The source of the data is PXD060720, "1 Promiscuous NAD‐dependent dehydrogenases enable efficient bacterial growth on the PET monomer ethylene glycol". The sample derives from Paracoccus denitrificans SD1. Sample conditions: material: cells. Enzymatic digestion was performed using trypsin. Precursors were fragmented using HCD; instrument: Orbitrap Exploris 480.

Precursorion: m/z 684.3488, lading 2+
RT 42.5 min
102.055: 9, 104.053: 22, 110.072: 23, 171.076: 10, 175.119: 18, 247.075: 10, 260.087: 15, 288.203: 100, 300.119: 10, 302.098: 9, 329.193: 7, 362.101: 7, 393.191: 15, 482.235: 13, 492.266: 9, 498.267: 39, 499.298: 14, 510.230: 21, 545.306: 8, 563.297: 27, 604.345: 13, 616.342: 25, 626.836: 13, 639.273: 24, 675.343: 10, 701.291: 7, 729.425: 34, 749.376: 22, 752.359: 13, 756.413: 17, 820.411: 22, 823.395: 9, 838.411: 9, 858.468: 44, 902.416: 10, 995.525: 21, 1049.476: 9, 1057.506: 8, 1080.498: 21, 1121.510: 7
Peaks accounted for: {"y1": 175.119, "y2": 288.203, "y5": 545.306, "y6": 616.342, "y7": 729.425, "y8": 858.468, "y9": 995.525, "y9++": 498.267, "y12++": 626.836, "b3": 260.087, "b5": 510.230, "b6": 639.273, "b7": 752.359, "b8": 823.395, "b11": 1080.498, "a5": 482.235, "prec-H2O++": 675.343, "imm. E": 102.055, "imm. H": 110.072}
Interpretation: DGSLHEIAAADLR, probability 99%
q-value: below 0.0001
Organism: Paracoccus denitrificans
Precursor neutral mass: 1366.683 Da
Probably mixed in: MDDGEAWAVAM[Oxidation]R (2+, m/z 684.29): b2 247.075, b3 362.101, y3 393.191, y5 563.297, y6 749.376, y7 820.411, y10 1121.510